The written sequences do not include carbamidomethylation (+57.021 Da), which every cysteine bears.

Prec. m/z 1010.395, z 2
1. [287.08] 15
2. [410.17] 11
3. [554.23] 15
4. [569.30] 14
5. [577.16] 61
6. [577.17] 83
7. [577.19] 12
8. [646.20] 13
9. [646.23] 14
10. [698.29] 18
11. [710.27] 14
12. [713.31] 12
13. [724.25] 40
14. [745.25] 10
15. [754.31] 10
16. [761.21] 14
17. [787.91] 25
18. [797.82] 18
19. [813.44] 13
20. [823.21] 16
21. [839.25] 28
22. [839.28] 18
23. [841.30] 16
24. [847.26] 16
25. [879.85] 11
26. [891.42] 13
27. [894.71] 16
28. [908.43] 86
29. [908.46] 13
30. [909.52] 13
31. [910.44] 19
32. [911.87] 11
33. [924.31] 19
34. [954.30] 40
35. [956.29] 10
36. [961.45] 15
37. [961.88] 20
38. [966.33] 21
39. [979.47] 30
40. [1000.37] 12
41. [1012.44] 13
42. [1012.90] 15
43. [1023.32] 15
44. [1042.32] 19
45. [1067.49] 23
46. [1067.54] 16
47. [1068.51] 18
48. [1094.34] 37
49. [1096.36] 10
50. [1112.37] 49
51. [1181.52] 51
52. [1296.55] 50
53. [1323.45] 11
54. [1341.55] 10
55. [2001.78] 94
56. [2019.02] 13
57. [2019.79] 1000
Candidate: FDY[+79.9663]AFDDSAPNEMVYR
Confidence: 90%
Molecular formula: C87H119N20O32PS | Calculated monoisotopic mass: 2018.7758 Da | Organism: Homo sapiens
Fragment ions:
y7 908.43
y8 979.47
y10 1181.52
y11 1296.55
b4 577.17
b5 724.25
b6 839.25
b7 954.30
b9 1112.37
b11 1323.45
y7-NH3 891.42
y8-H2O 961.45
y12-H2O++ 713.31
b8-H2O 1023.32
b9-H2O 1094.34
precursor 2019.79

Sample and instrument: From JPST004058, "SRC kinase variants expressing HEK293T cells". Sample: Homo sapiens. Experimental condition: strain: HEK293T; material: cell lysate; extract: TiO2 phosphopeptide enrichment. The enzyme used for digestion was trypsin.